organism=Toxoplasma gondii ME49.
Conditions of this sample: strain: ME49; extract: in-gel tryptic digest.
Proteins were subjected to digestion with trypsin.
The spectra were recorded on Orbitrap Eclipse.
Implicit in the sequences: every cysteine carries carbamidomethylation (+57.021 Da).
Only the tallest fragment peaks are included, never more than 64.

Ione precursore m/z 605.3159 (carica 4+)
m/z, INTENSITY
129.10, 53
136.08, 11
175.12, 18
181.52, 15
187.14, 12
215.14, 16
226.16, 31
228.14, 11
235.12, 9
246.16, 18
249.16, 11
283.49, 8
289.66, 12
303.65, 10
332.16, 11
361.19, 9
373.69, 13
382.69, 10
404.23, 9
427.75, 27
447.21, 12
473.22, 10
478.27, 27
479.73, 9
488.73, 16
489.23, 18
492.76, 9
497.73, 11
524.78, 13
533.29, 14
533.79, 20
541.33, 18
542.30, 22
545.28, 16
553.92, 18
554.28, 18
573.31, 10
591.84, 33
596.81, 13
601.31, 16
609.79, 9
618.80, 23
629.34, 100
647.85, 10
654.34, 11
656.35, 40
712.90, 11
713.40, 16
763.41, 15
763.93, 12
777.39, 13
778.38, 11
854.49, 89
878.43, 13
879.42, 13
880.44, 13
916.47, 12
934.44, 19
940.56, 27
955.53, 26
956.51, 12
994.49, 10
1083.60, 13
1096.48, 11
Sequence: GGEKPHGTETLEVQTPKPQASAR
Est. probability: 0.99
Other candidates: none found
Intensity explained: 64%
Bond coverage: 15 of 22
Species: Toxoplasma gondii
Neutral mass: 2417.234 Da
Peak identities:
175.12 → y1
187.14 → int. TL-CO
215.14 → int. TL
226.16 → int. KP
228.14 → int. VQ
235.12 → b5²⁺
246.16 → y2
303.65 → b6²⁺
332.16 → b7²⁺
373.69 → b8-H2O²⁺
382.69 → b8²⁺
404.23 → y4
427.75 → y8²⁺
447.21 → b9²⁺
478.27 → y9²⁺
488.73 → b10-H2O²⁺
489.23 → b10-H2O²⁺+i
497.73 → b10²⁺
533.29 → y10-H2O²⁺
533.79 → y10-NH3²⁺
542.30 → y10²⁺
545.28 → b11-H2O²⁺
554.28 → b11²⁺
591.84 → y11²⁺
609.79 → b12-H2O²⁺
618.80 → b12²⁺
629.34 → y6
656.35 → y12²⁺
712.90 → y13²⁺
713.40 → y13²⁺+i
763.41 → y14²⁺
854.49 → y8
955.53 → y9
1083.60 → y10